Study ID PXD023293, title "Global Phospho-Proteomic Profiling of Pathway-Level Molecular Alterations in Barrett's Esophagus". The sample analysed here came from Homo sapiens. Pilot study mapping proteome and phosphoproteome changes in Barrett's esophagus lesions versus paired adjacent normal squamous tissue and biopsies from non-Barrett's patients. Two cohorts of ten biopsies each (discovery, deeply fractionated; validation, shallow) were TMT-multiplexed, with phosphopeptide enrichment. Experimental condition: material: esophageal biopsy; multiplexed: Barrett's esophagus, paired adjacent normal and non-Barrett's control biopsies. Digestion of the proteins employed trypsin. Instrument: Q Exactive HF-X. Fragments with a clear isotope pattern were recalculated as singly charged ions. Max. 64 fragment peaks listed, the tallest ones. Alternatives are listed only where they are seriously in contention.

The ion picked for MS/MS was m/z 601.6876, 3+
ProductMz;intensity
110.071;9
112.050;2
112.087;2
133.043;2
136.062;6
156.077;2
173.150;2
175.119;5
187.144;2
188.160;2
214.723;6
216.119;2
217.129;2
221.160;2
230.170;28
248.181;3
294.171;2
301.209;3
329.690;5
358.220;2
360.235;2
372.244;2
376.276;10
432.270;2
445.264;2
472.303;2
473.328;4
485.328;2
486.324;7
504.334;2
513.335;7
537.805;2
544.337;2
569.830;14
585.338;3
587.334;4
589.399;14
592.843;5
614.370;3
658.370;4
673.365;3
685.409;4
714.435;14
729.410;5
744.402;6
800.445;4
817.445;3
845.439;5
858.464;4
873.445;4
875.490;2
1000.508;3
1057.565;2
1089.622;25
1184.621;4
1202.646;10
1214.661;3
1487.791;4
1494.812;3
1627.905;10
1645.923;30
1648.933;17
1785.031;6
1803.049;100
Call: K(+229.16)QLDTLGNDK(+229.16)GR [55%]; alternatively (+229.16)-KQLDTLGNDK(+229.16)GR [15%]
The doubt is over which residue is modified.
Neutral mass: 1802.041 Da
Labelled peaks under the best match: imm. R-NH3 112.09; y1 175.12; whole tag 230.17; b2 486.32; y3 589.40; b4 714.44; y6-NH3 858.46; y6 875.49; y8 1089.62; b9 1214.66; prec 1803.05